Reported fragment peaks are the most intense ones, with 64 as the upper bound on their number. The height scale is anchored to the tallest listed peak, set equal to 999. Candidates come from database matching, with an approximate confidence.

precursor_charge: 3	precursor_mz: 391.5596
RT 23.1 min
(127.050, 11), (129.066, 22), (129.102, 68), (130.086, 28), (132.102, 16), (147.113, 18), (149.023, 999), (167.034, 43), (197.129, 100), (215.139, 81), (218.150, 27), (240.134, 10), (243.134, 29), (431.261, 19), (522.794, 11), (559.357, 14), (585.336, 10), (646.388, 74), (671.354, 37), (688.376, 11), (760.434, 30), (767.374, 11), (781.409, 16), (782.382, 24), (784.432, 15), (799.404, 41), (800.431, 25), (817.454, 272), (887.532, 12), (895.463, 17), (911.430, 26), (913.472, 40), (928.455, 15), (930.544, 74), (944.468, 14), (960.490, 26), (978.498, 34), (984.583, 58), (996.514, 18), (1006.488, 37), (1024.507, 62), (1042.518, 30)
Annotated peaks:
817.454	y8
215.139	a2
930.544	y9
646.388	y6
129.102	y1-H2O
760.434	y7
243.134	b2
130.086	y1-NH3
218.150	y2
800.431	y8-NH3
431.261	y4
147.113	y1
559.357	y5
Interpretation: EIIGNSKNVAK - near certain
Formula: C50H89N15O17 | Calculated monoisotopic mass: 1171.6561 Da | Intensity explained: 30% | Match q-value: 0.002 | Source protein: Cytoplasmic dynein 1 heavy chain 1 (DYNC1H1, Q14204) | Position in protein: 1639-1649 | Species: Homo sapiens | Observed mass: 1171.657 Da | Order not fixed by the main ion series: E1-I2, N8-V9

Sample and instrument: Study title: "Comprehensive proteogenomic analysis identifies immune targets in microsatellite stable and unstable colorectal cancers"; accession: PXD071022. The material is from Homo sapiens. The sample: material: primary tumor tissue (colon); clinical group: colorectal adenocarcinoma; extract: HLA class I peptides (W6/32 immunoprecipitation). Digestion: none; peptides measured without protease treatment. Note that the instrument was Orbitrap Ascend.